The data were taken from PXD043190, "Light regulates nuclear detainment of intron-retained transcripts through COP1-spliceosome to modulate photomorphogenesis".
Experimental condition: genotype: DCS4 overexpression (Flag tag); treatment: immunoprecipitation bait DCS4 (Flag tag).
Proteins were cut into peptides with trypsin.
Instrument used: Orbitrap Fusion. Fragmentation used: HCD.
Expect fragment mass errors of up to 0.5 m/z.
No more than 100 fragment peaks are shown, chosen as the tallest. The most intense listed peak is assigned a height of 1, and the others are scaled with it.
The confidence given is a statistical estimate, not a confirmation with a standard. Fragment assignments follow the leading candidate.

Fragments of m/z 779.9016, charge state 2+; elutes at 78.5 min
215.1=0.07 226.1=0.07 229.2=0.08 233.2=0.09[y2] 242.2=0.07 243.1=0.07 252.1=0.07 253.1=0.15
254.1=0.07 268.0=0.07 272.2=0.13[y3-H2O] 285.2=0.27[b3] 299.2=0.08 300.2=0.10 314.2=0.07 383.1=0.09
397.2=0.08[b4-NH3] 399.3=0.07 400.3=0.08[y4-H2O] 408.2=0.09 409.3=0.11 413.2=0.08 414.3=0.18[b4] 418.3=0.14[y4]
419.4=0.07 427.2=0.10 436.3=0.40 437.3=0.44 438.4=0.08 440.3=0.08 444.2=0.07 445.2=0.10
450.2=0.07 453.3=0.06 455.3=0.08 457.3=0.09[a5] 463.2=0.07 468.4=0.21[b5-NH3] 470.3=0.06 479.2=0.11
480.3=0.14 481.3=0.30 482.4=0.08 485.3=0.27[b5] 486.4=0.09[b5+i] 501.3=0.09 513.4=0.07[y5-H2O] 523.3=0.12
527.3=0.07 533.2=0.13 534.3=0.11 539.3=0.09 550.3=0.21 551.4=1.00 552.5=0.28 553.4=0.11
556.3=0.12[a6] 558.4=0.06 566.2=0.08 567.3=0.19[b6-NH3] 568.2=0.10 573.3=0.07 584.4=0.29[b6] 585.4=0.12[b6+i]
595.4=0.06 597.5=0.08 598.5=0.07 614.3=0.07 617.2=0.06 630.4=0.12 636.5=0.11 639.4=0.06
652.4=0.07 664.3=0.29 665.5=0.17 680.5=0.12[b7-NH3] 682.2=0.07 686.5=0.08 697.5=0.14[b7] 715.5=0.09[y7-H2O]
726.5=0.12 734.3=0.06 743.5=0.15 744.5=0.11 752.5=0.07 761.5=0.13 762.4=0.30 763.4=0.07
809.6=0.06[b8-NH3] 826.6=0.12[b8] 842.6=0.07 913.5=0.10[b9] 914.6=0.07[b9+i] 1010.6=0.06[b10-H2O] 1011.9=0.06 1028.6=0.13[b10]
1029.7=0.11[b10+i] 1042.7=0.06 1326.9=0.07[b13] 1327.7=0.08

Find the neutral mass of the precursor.
(m/z − 1.00728) × 2 = 1557.789 Da.

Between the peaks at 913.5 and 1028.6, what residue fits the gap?
Observed 115.1, residue mass 115.0, matched to aspartate (D).

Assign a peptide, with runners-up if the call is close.
NGLEAVIESDLQGLT
Match confidence: almost certain
Runners-up: nothing close